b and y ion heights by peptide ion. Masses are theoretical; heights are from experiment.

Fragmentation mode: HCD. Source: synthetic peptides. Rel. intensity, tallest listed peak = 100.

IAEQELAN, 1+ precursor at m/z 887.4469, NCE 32
133.061 7 y1
185.128 36 b2
204.098 14 y2
314.171 39 b3
442.230 43 b4
571.272 100 b5
684.356 17 b6

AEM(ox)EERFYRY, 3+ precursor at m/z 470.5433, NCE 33
182.081 11 y1
201.087 45 b2
338.182 11 y2
348.122 4 b3
402.711 33 y5^2
467.233 82 y6^2
501.246 13 y3
531.754 87 y7^2
605.271 100 y8^2
648.314 13 y4
669.793 44 y9^2

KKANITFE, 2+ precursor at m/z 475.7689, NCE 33
148.060 85 y1
257.197 12 b2
295.129 100 y2
328.234 4 b3
328.708 3 b6^2
396.177 4 y3
402.242 6 b7^2
442.277 9 b4
555.361 28 b5
656.409 52 b6
694.341 32 y6
803.477 16 b7
822.436 4 y7

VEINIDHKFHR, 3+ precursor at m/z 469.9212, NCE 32
175.119 56 y1
229.118 95 b2
312.178 32 y2
362.704 89 y5^2
420.217 30 y6^2
459.246 72 y3
476.759 30 y7^2
533.781 87 y8^2
587.341 66 y4
590.323 100 y9^2
654.844 85 y10^2
724.400 85 y5
839.427 92 y6
952.511 22 y7
1066.554 34 y8

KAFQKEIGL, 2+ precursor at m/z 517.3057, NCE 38
132.102 63 y1
189.123 100 y2
200.139 30 b2
302.207 10 y3
366.706 23 b6^2
423.248 10 b7^2
431.250 3 y4
451.758 3 b8^2
475.266 40 b4
559.345 57 y5
603.361 40 b5
687.404 17 y6
732.404 47 b6
834.472 17 y7
845.488 13 b7
902.509 7 b8
905.509 13 y8

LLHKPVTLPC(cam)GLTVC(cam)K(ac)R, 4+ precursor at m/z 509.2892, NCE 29
175.119 10 y1
227.175 6 b2
253.131 6 y3^2
302.665 8 y4^2
344.729 4 b6^2
345.224 9 y2
353.189 9 y5^2
364.234 8 b3
395.253 5 b7^2
451.795 21 b8^2
477.611 5 b13^3
492.329 5 b4
500.321 6 b9^2
505.255 100 y3
566.784 2 y9^2
580.336 5 b10^2
603.327 2 y15^3
604.324 58 y4
608.847 51 b11^2
665.389 10 b12^2
688.450 2 b6
705.371 77 y5
715.913 6 b13^2
818.455 2 y6
875.477 4 y7
902.582 15 b8

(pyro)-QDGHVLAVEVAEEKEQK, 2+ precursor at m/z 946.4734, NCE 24
275.171 27 y2
404.214 17 y3
421.147 50 b4
520.215 99 b5
532.309 23 y4
633.299 90 b6
661.352 17 y5
704.336 76 b7
790.394 17 y6
803.405 62 b8
804.933 9 y14^2
809.391 15 b15^2
833.444 50 y15^2
861.431 35 y7
873.421 64 b16^2
932.447 31 b9
960.500 30 y8
1031.516 36 b10
1089.542 71 y9
1102.553 15 b11
1188.611 60 y10
1231.595 20 b12
1259.648 100 y11
1360.638 16 b13
1372.732 77 y12
1471.800 17 y13
1488.733 7 b14
1617.776 13 b15

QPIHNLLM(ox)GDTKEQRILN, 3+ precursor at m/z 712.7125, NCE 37
133.061 100 y1
226.119 53 b2
246.145 13 y2
339.203 9 b3
450.767 18 y7^2
501.291 23 y8^2
515.330 11 y4
587.315 12 y10^2
643.389 42 y5
772.431 84 y6
900.526 32 y7
1001.574 25 y8
1173.622 20 y10

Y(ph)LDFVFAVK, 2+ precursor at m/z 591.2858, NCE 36
147.113 63 y1
246.181 51 y2
317.218 66 y3
357.121 91 b2
464.287 87 y4
472.148 23 b3
563.355 45 y5
710.424 42 y6
825.451 100 y7
938.535 16 y8

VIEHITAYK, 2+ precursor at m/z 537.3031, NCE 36
147.113 66 y1
213.160 47 b2
310.176 52 y2
342.202 3 b3
366.706 58 y6^2
381.213 25 y3
431.227 20 y7^2
464.250 6 b8^2
479.261 43 b4
482.261 100 y4
487.769 26 y8^2
592.345 20 b5
595.345 63 y5
693.393 12 b6
732.404 60 y6
764.430 17 b7
861.446 82 y7
927.493 2 b8
974.531 15 y8

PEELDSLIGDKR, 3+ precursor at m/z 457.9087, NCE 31
152.111 3 y2^2
175.119 16 y1
227.103 17 b2
238.135 9 y4^2
294.677 21 y5^2
303.214 100 y2
351.219 3 y6^2
356.145 23 b3
394.735 7 y7^2
418.241 6 y3
452.248 6 y8^2
469.229 12 b4
475.262 89 y4
508.790 6 y9^2
573.312 8 y10^2
584.256 22 b5
588.346 61 y5
637.833 8 y11^2
671.288 23 b6
701.430 6 y6
784.372 5 b7
788.462 7 y7
903.489 8 y8
1016.573 3 y9

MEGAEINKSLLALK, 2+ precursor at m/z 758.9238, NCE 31
147.113 55 y1
260.197 49 y2
261.090 66 b2
318.112 60 b3
331.234 58 y3
389.149 26 b4
443.790 7 y8^2
444.318 29 y4
500.332 17 y9^2
518.192 34 b5
557.402 15 y5
600.372 17 y11^2
628.882 58 y12^2
631.276 16 b6
644.434 84 y6
693.404 25 y13^2
873.413 18 b8
886.572 100 y8
1073.530 10 b10
1128.699 54 y10
1186.614 11 b11
1199.736 18 y11
1256.757 68 y12